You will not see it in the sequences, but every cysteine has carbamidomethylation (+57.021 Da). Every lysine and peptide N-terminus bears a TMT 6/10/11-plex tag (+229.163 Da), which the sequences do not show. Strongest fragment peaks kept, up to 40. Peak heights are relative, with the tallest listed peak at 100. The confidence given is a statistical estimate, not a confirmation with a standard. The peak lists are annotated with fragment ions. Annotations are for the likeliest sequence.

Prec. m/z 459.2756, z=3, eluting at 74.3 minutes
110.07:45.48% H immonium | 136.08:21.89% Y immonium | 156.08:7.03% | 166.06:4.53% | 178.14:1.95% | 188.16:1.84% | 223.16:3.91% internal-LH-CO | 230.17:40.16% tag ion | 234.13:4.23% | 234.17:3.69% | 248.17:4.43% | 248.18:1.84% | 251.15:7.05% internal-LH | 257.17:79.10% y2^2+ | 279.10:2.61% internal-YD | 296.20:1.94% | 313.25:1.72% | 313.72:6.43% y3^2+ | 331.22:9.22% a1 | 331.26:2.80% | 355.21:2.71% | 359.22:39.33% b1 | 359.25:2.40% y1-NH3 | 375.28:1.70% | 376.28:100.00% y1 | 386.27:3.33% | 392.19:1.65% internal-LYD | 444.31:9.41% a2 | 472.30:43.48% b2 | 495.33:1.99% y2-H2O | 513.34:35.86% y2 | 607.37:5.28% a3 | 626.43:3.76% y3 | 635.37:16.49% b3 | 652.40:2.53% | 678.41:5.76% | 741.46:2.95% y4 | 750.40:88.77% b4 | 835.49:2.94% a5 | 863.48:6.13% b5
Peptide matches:
- ELYDLHK	secure
Modified residues: only the fixed ones
Formula: C58[13C]8H104N12[15N]2O17
Calculated monoisotopic mass: 1374.7913 Da
Error: +9.9 ppm
Explained intensity: 92%
Backbone bonds with an ion: 6 of 6
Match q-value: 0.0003
From protein: lipoate--protein ligase (Dhaf_2894, B8FYJ4)
Protein's organism: Desulfitobacterium hafniense

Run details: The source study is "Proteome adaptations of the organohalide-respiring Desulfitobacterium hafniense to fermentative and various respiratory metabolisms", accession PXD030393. Species: Desulfitobacterium hafniense DCB-2. The sample: strain: DCB-2; material: cells; extract: OFF-Gel peptide fraction; fraction: 05. Proteolytic enzyme: trypsin. Spectra from Orbitrap Fusion Lumos, fragmentation method HCD.